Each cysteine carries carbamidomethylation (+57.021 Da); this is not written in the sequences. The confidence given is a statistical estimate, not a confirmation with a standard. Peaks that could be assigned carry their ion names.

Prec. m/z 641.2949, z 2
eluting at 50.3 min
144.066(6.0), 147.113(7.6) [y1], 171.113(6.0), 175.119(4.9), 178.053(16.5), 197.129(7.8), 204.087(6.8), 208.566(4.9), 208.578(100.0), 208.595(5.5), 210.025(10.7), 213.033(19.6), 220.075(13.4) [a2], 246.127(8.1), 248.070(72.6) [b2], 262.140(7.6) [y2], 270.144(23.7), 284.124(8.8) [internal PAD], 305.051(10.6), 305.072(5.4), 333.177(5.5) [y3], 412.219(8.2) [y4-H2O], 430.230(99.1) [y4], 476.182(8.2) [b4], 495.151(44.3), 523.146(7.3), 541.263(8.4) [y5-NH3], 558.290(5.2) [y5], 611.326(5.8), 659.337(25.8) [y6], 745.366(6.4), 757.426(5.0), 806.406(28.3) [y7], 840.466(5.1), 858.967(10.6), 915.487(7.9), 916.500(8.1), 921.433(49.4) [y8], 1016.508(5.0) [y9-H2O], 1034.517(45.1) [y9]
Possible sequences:
  SCLDFTQPADK, probability 99%
Formula: C54H84N14O20S
Monoisotopic mass: 1280.5707 Da
Precursor error: +3.5 ppm
Cleavages seen: 9 of 10
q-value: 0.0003
Protein: Autotaxin (Enpp2, Q9R1E6)
Position in protein: 773-783
Species: Mus musculus
Cleavage: one end was not made by the enzyme

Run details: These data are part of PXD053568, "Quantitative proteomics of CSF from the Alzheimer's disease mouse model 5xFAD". The sample comes from Mus musculus. Enzyme: trypsin. Tandem mass spectra were obtained on Q Exactive HF by means of HCD fragmentation.